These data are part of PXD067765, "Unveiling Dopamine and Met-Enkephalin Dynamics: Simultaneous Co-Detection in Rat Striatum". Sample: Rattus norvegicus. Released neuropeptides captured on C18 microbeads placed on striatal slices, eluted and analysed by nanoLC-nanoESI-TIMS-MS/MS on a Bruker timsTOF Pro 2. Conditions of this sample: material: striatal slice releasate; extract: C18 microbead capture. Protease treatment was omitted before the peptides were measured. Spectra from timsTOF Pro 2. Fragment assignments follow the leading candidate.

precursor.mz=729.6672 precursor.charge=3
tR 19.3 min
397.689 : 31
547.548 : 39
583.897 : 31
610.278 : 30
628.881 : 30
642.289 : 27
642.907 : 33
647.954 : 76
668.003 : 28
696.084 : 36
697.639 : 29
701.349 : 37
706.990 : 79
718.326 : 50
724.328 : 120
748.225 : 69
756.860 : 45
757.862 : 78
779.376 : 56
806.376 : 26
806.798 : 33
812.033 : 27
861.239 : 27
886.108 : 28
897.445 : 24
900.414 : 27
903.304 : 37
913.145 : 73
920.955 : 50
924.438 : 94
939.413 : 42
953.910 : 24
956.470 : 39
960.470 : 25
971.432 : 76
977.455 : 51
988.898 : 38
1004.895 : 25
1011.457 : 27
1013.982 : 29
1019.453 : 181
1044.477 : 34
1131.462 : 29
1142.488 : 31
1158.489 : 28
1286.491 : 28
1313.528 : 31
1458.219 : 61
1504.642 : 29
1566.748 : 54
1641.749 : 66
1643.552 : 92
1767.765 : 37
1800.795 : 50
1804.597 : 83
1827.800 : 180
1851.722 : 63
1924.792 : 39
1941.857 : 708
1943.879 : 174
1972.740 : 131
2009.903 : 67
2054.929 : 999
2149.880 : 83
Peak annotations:
1800.795 y14
924.438 b8
1011.457 b9 +S
1158.489 b10 +M(ox)
756.860 b13(2+) +KPE
1827.800 b15 +WE
1941.857 b16 +N
971.432 b16(2+)
2054.929 b17 +L
977.455 y16-NH3(2+)
1924.792 b16-NH3
1019.453 b17-NH3(2+)
Candidate: SEGIKDFFSM(ox)KPEWENLN
Conf.: 99%
PTMs: oxidation on M10; Elemental formula: C98H143N23O32S; Matched intensity: 49%; Cleavages seen: 8 of 17; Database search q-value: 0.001; Source protein: Solute carrier family 12 member 5 (Slc12a5, Q63633); Protein positions: 1049-1066; Precursor neutral mass: 2185.980 Da